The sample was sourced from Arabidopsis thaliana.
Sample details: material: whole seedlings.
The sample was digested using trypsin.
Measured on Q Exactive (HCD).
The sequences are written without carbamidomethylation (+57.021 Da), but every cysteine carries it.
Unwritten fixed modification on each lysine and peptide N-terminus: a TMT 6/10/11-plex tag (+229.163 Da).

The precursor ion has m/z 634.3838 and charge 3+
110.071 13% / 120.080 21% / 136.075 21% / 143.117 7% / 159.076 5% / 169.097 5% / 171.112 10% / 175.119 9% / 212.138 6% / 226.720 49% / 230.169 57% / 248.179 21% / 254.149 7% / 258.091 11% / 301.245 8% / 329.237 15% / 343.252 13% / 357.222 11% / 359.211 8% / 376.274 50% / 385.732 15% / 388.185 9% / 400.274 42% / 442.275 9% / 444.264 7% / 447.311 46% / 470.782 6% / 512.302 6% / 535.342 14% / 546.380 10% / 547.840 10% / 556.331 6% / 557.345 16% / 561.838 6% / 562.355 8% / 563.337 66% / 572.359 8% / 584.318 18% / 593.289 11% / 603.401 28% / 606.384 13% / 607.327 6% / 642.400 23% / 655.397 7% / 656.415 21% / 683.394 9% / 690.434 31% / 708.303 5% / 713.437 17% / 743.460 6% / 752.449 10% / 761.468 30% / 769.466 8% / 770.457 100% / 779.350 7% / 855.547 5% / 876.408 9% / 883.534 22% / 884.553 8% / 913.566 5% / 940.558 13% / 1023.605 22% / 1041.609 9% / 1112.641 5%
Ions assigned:
376.274 → y1 +K
447.311 → y2 +A
546.380 → y3 +V
603.401 → y4 +G
690.434 → y5 +S
761.468 → y6 +A
343.252 → b1 +L
642.400 → b4 +VAE
713.437 → b5 +A
770.457 → b6 +G
883.534 → b7 +I
940.558 → b8 +G
1041.609 → b9 +T
743.460 → y6-H2O
557.345 → y10-H2O^2+
752.449 → b6-H2O
1023.605 → b9-H2O
855.547 → a7
143.117 → internal VA-CO
159.076 → internal GT
171.112 → internal VA
230.169 → whole tag
Best match: LVAEAGIGTVASGVAK - 0.99
Modifications: only the fixed ones; Elemental formula: C79[13C]8H151N19[15N]2O25; Observed mass: 1900.130 Da